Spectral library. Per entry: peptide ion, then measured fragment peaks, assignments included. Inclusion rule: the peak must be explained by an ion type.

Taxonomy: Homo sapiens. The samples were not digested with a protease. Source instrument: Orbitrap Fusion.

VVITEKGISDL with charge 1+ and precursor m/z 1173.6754
{"mz": 171.1490, "int": 165} "a2"
{"mz": 197.1286, "int": 48} "internal-IT-18"
{"mz": 199.1442, "int": 453} "b2"
{"mz": 215.1391, "int": 120} "internal-IT"
{"mz": 231.0966, "int": 67} "internal-TE"
{"mz": 240.1351, "int": 219} "internal-EK-18"
{"mz": 258.1447, "int": 60} "internal-EK"
{"mz": 312.2284, "int": 204} "b3"
{"mz": 315.1672, "int": 130} "internal-EKG"
{"mz": 326.1712, "int": 228} "internal-ITE-18"
{"mz": 341.1817, "int": 83} "internal-TEK-18"
{"mz": 344.1816, "int": 64} "internal-ITE"
{"mz": 359.1926, "int": 161} "internal-TEK"
{"mz": 386.2386, "int": 40} "internal-KGIS"
{"mz": 413.2772, "int": 226} "b4"
{"mz": 416.2141, "int": 126} "internal-TEKG"
{"mz": 443.2496, "int": 90} "internal-VITE"
{"mz": 524.3081, "int": 185} "b5-18"
{"mz": 542.3184, "int": 181} "b5"
{"mz": 614.3484, "int": 62} "y6-18"
{"mz": 632.3610, "int": 545} "y6"
{"mz": 670.4112, "int": 70} "b6"
{"mz": 709.4242, "int": 386} "b7-18"
{"mz": 727.4359, "int": 999} "b7"
{"mz": 761.4066, "int": 93} "y7"
{"mz": 812.5233, "int": 188} "a8"
{"mz": 840.5187, "int": 176} "b8"
{"mz": 844.4413, "int": 49} "y8-18"
{"mz": 862.4527, "int": 169} "y8"
{"mz": 927.5490, "int": 60} "b9"
{"mz": 1042.5798, "int": 72} "b10"
Est. probability: 99%

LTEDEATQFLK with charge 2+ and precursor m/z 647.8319
{"mz": 102.0548, "int": 134} "imm E"
{"mz": 120.0808, "int": 100} "imm F"
{"mz": 129.1024, "int": 283} "y1-18"
{"mz": 147.1129, "int": 228} "y1"
{"mz": 173.0925, "int": 86} "internal-AT"
{"mz": 187.1447, "int": 566} "a2"
{"mz": 197.1286, "int": 307} "b2-18"
{"mz": 201.0876, "int": 94} "internal-EA"
{"mz": 203.1040, "int": 122} "internal-TE-28"
{"mz": 215.1392, "int": 163} "b2"
{"mz": 227.0656, "int": 71} "internal-ED-18"
{"mz": 231.0968, "int": 82} "internal-TE"
{"mz": 245.0763, "int": 86} "internal-ED"
{"mz": 377.1822, "int": 153} "internal-TQF"
{"mz": 407.2660, "int": 365} "y3"
{"mz": 535.3230, "int": 139} "y4"
{"mz": 636.3735, "int": 462} "y5"
{"mz": 707.4111, "int": 455} "y6"
{"mz": 836.4546, "int": 543} "y7"
{"mz": 951.4745, "int": 862} "y8"
{"mz": 1062.5105, "int": 220} "y9-18"
{"mz": 1080.5208, "int": 999} "y9"
{"mz": 1181.5776, "int": 259} "y10"
Est. probability: 99%

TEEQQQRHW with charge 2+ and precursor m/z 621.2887
{"mz": 101.0705, "int": 64} "imm Q"
{"mz": 102.0549, "int": 50} "imm E"
{"mz": 110.0713, "int": 205} "imm H"
{"mz": 159.0918, "int": 249} "imm W"
{"mz": 203.1029, "int": 579} "a2"
{"mz": 205.0975, "int": 79} "y1"
{"mz": 213.0877, "int": 76} "b2-18"
{"mz": 231.0981, "int": 511} "b2"
{"mz": 240.0986, "int": 79} "internal-EQ-18"
{"mz": 257.1249, "int": 49} "internal-QQ"
{"mz": 258.1088, "int": 37} "internal-EQ"
{"mz": 342.1308, "int": 61} "b3-18"
{"mz": 342.1567, "int": 212} "y2"
{"mz": 360.1408, "int": 114} "b3"
{"mz": 433.2078, "int": 61} "y6-17^2"
{"mz": 441.7215, "int": 48} "y6^2"
{"mz": 488.2001, "int": 53} "b4"
{"mz": 498.2569, "int": 190} "y3"
{"mz": 541.2850, "int": 38} "internal-QQQR"
{"mz": 609.2911, "int": 75} "y4-17"
{"mz": 612.7795, "int": 79} "precursor-17^2"
{"mz": 626.3175, "int": 390} "y4"
{"mz": 737.3473, "int": 135} "y5-17"
{"mz": 754.3768, "int": 677} "y5"
{"mz": 865.4059, "int": 238} "y6-17"
{"mz": 872.4244, "int": 57} "a7"
{"mz": 882.4356, "int": 569} "y6"
{"mz": 900.4186, "int": 382} "b7"
{"mz": 993.4685, "int": 426} "y7-18"
{"mz": 994.4531, "int": 226} "y7-17"
{"mz": 1009.4815, "int": 87} "a8"
{"mz": 1011.4778, "int": 999} "y7"
{"mz": 1037.4758, "int": 227} "b8"
{"mz": 1122.5068, "int": 141} "y8-18"
{"mz": 1140.5160, "int": 307} "y8"
{"mz": 1241.5684, "int": 588} "precursor"
Est. probability: 99%

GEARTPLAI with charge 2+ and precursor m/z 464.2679
{"mz": 102.0540, "int": 49} "imm E"
{"mz": 132.1021, "int": 443} "y1"
{"mz": 159.0763, "int": 94} "a2"
{"mz": 187.0713, "int": 85} "b2"
{"mz": 203.1394, "int": 180} "y2"
{"mz": 258.1321, "int": 20} "b5^2"
{"mz": 297.6541, "int": 57} "b6-18^2"
{"mz": 306.6587, "int": 66} "b6^2"
{"mz": 414.2097, "int": 122} "b4"
{"mz": 487.2617, "int": 135} "a5"
{"mz": 497.2487, "int": 23} "b5-18"
{"mz": 515.2576, "int": 113} "b5"
{"mz": 697.4001, "int": 999} "a7"
{"mz": 725.3954, "int": 673} "b7"
{"mz": 741.4642, "int": 147} "y7"
{"mz": 768.4365, "int": 706} "a8"
{"mz": 796.4330, "int": 437} "b8"
Est. probability: 99%